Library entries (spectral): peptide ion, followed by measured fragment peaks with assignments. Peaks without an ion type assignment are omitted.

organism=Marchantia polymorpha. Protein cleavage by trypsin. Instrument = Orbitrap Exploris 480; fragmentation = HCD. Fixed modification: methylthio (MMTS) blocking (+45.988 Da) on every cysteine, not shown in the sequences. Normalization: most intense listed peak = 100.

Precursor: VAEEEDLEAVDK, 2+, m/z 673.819
129.102	9	y1-H2O
130.086	6	y1-NH3
143.118	95	a2
147.113	16	y1
171.113	100	b2
173.092	21	int. AE-CO
201.087	31	int. AE
231.097	10	int. EE-CO
241.082	22	int. EE-H2O
243.134	6	int. LE
245.077	5	int. ED
259.092	17	int. EE
262.139	39	y2
300.155	19	b3
314.171	6	int. LEA
330.129	10	int. AEE
358.160	10	int. EDL
361.207	23	y3
429.197	16	b4
432.245	50	y4
487.202	7	int. EEDL
543.276	8	y5-H2O
558.239	9	b5
561.287	35	y5
789.398	43	y7
900.429	9	y8-H2O
918.440	47	y8
1029.472	12	y9-H2O
1047.482	49	y9
1158.515	16	y10-H2O
1176.524	46	y10
1247.561	40	y11
Match probability: 0.99

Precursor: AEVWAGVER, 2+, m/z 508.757
159.091	26	immonium W
173.092	44	a2
175.119	20	y1
201.087	87	b2
258.160	9	int. VW-CO
286.155	10	int. VW
287.134	5	y2-NH3
300.155	10	b3
350.674	6	y6-NH3^2
460.250	39	y4
531.287	80	y5
700.340	5	y6-NH3
717.366	100	y6
816.434	43	y7
Match probability: 0.90

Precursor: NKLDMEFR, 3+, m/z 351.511
120.081	21	immonium F
158.092	21	y1-NH3
175.119	44	y1
217.113	7	y3-H2O^2
226.118	13	y3^2
229.118	5	int. LD
243.145	12	b2
305.160	13	y2-NH3
322.187	100	y2
338.218	6	b3-H2O
339.201	5	b3-NH3
356.229	8	b3
357.211	5	int. KLD
433.219	45	y3-H2O
451.229	59	y3
454.229	9	b4-NH3
471.255	33	b4
582.270	13	y4
602.295	5	b5
697.296	14	y5
810.379	5	y6
Match probability: 0.99